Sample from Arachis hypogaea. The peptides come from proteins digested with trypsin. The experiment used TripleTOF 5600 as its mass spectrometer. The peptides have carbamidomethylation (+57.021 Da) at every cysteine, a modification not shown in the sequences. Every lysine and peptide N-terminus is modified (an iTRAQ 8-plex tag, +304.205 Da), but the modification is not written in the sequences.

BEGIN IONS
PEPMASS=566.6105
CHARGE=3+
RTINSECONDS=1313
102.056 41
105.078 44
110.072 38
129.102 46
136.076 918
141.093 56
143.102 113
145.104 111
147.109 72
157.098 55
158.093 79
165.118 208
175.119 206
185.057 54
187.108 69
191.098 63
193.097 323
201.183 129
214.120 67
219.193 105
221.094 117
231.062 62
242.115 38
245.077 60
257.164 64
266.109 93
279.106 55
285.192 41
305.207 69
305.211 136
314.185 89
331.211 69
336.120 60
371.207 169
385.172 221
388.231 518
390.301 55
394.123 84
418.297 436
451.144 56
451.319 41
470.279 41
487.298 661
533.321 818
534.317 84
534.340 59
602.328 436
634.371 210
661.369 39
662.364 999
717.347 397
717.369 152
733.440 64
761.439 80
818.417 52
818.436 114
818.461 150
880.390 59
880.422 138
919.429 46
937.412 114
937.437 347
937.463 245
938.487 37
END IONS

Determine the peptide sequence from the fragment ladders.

Precursor (3+) at m/z 566.6105: neutral mass 1696.810 Da.

y ladder, starting at 19.018 for water plus a proton, read from the C-terminus:
y1 175.119: +156.101 = R
y ion 331.211: +156.092 = possibly R, or G + V
y ion 388.231: +57.020 = G
y ion 487.298: +99.067 = V
y ion 602.328: +115.030 = D
y ion 717.347: +115.019 = D
y ion 880.422: +163.075 = Y
y ion 937.437: +57.015 = G
Last y ion to MH+: 760.38 = residues left unassigned

b series, read from the N-terminus, starting from a proton (1.007):
b1 418.297: +417.290 = L/I with the terminal +304.21
b2 533.321: +115.024 = D
b3 662.364: +129.043 = E
b4 761.439: +99.075 = V
b5 818.461: +57.022 = G

Partial sequence: LDEVGYDDVG<156.092>R. L stands for leucine or isoleucine, which have the same mass.

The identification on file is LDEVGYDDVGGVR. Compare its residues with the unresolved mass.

- GV: calculated 156.090, observed 156.092
The peptide's calculated mass is 1696.857 Da.

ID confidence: firm, 99%
Annotation:
175.12: y1
331.21: y3
388.23: y4
487.30: y5
602.33: y6
717.35: y7
880.42: y8
937.44: y9
418.30: b1
533.32: b2
662.36: b3
761.44: b4
818.46: b5
158.09: y1-NH3
257.16: y2-NH3
314.19: y3-NH3
371.21: y4-NH3
470.28: y5-NH3
919.43: y9-H2O
390.30: a1
634.37: a3
733.44: a4
129.10: int VG-CO
157.10: int VG
193.10: int GY-CO
214.12: int VGG
221.09: int GY
231.06: int DD
245.08: int DE
336.12: int GYD
394.12: int YDD
451.14: int GYDD
102.06: E immonium
136.08: Y immonium
305.21: whole tag